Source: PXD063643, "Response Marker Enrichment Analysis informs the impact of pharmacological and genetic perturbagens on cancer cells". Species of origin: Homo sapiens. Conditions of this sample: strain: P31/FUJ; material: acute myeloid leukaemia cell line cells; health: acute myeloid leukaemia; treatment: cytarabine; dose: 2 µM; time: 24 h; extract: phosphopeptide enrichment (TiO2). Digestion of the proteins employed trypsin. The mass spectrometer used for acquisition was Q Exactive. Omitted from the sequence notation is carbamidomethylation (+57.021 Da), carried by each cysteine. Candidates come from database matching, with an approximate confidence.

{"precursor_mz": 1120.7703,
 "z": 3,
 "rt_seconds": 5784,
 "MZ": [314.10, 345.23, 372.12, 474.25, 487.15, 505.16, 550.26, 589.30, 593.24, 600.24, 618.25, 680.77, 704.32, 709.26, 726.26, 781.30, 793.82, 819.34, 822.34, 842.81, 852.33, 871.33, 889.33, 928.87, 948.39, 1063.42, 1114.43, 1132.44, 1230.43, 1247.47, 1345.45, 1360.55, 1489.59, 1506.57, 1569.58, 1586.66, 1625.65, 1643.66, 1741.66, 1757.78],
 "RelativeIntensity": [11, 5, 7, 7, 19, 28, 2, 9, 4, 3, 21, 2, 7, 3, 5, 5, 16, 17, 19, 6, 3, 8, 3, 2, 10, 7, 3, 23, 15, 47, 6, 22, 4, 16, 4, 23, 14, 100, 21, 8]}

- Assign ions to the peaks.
    345.23 y3
  589.30 y5
  704.32 y6
  819.34 y7
  948.39 y8
  1063.42 y9
  1230.43 y10
  1345.45 y11
  842.81 y14^2+
  1741.66 y15
  871.33 y15^2+
  505.16 b4
  618.25 b5
  781.30 b6
  1506.57 b12
  1132.44 y10-H3PO4
  1247.47 y11-H3PO4
  1360.55 y12-H3PO4
  680.77 y12-H3PO4^2+
  1489.59 y13-H3PO4
  1569.58 y13-H2O
  1586.66 y14-H3PO4
  793.82 y14-H3PO4^2+
  1643.66 y15-H3PO4
  822.34 y15-H3PO4^2+
  372.12 b3-H2O
  487.15 b4-H2O
  600.24 b5-H2O

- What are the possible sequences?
  (+42.01)-MDTDLYDEFGNYIGPELDS(+79.97)DEDDDELGR
Conf.: near certain, 99%
Other contenders: none